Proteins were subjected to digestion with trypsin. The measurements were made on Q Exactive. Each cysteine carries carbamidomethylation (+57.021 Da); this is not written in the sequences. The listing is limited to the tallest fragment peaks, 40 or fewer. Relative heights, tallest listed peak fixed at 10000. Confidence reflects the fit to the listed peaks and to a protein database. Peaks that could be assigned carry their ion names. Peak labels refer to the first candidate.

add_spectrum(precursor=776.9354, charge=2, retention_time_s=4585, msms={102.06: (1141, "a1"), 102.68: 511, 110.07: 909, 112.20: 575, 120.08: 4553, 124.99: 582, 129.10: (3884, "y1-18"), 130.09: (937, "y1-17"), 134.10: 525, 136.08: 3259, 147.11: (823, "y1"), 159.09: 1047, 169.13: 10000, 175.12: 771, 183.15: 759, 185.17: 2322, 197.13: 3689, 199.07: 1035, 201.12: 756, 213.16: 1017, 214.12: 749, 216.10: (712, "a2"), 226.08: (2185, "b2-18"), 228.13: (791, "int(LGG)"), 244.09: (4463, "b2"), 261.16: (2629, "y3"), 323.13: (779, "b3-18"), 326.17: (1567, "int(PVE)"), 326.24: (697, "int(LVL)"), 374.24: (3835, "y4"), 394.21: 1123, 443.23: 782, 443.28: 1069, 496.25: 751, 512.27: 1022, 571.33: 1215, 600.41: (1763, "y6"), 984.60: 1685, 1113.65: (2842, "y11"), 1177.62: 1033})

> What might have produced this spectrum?
ENPVEGDLVLLLGGK
Estimated confidence: 99%